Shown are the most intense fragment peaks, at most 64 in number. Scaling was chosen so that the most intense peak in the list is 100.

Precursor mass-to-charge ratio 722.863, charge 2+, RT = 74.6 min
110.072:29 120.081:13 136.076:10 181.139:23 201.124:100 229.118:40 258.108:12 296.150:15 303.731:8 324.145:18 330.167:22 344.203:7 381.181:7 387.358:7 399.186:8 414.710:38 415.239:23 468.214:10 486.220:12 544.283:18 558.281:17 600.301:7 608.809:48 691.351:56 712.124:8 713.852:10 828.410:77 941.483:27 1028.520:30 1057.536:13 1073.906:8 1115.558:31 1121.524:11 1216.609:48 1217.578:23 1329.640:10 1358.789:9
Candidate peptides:
#1 DITSSIHFEAYR[+6.0201] (99%)
Elemental formula: C58[13C]6H95N17O21 | Explained intensity: 81% | Cleavages seen: 10 of 11 | From protein: Septin-9 (SEPTIN9, Q9UHD8) | Position in protein: 550-561 | Observed mass: 1443.711 Da | Stretches of unproven order: D1-I2
Fragment matches: 201.124 a2 | 828.410 y6 | 691.351 y5 | 608.809 y10++ | 1216.609 y10 | 229.118 b2 | 414.710 y6++ | 1115.558 y9 | 1028.520 y8 | 110.072 H immonium | 941.483 y7 | 181.139 y1 | 415.239 y3 | 330.167 b3 | 544.283 y4 | 558.281 y9++ | 120.081 F immonium | 486.220 b5-H2O | 713.852 precursor-H2O++ | 136.076 Y immonium | 399.186 b4-H2O | 600.301 y10-NH3++ | 344.203 y2

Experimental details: Source species: Homo sapiens. Recorded for this sample: strain: SNU-1; material: cells; health: stomach cancer; fraction: fraction 7. Proteolysis was carried out with trypsin. Spectra from Q Exactive, fragmentation method HCD.